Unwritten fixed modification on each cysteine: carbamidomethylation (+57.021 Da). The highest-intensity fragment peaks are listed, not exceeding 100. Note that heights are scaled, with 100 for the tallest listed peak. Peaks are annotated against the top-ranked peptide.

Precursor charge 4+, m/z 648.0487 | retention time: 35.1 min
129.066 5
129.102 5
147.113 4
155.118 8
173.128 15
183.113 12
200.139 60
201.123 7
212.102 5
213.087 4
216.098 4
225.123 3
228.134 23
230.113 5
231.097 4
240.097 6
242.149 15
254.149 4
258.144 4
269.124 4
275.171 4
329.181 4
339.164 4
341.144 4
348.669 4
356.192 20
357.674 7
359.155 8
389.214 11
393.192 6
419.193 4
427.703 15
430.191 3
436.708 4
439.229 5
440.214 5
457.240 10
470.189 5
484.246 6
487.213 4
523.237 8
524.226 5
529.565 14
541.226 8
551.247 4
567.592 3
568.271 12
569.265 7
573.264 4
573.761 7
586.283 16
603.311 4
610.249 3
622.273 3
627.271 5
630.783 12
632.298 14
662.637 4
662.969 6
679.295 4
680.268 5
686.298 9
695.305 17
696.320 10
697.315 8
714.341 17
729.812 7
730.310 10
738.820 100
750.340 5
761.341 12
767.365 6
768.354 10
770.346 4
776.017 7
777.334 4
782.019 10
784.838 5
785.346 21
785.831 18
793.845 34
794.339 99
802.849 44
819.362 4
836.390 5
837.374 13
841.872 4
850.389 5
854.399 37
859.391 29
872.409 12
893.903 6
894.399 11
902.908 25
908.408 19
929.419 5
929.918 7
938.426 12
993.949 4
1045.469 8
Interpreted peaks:
  129.102 y1-H2O+
  147.113 y1+
  173.128 int(SL-CO)
  183.113 int(SL-H2O)
  200.139 a2+
  201.123 int(SL)
  212.102 int(QT-H2O)
  213.087 int(TE-H2O)
  216.098 int(QS)
  228.134 b2+
  230.113 int(QT)
  231.097 int(TE)
  242.149 int(LQ)
  258.144 y2-NH3+
  275.171 y2+
  329.181 int(SLQ)
  339.164 b3-NH3+
  341.144 int(QTE-H2O)
  356.192 b3+
  359.155 int(QTE)
  389.214 y3+
  430.191 int(TEQA)
  439.229 b4-H2O+
  440.214 b4-NH3+
  457.240 b4+
  487.213 int(QTEQ)
  523.237 y8++
  568.271 b5-H2O+
  573.264 y14+++
  573.761 y9++
  586.283 b5+
  622.273 y10-NH3++
  630.783 y10++
  632.298 y5+
  686.298 y11-H2O++
  695.305 y11++
  697.315 b6-NH3+
  714.341 b6+
  729.812 y12-H2O++
  730.310 y12-NH3++
  738.820 y12++
  761.341 y6+
  767.365 b7-H2O+
  768.354 b7-NH3+
  793.845 y13-H2O++
  794.339 y13-NH3++
  802.849 y13++
  850.389 y14-H2O++
  854.399 b8-H2O+
  859.391 y14++
  872.409 b8+
  893.903 y15-H2O++
  894.399 y15-NH3++
  902.908 y15++
  908.408 y7+
  929.419 y16-H2O++
  929.918 y16-NH3++
  938.426 y16++
  993.949 y17-NH3++
  1045.469 y8+
Likeliest peptide: NLQTEQASLQSENTHFENENQK - 99%
Molecular formula: C106H165N33O43
Calculated monoisotopic mass: 2588.1739 Da
Share of listed intensity explained: 77%
Source protein: Melanoma inhibitory activity protein 2 (MIA2, Q96PC5)
Protein's organism: Homo sapiens
Observed mass: 2588.166 Da
Order not shown by the fragments: N1-L2, N18-E19

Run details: Sample: Homo sapiens. Digested with trypsin. Fragmentation used: HCD.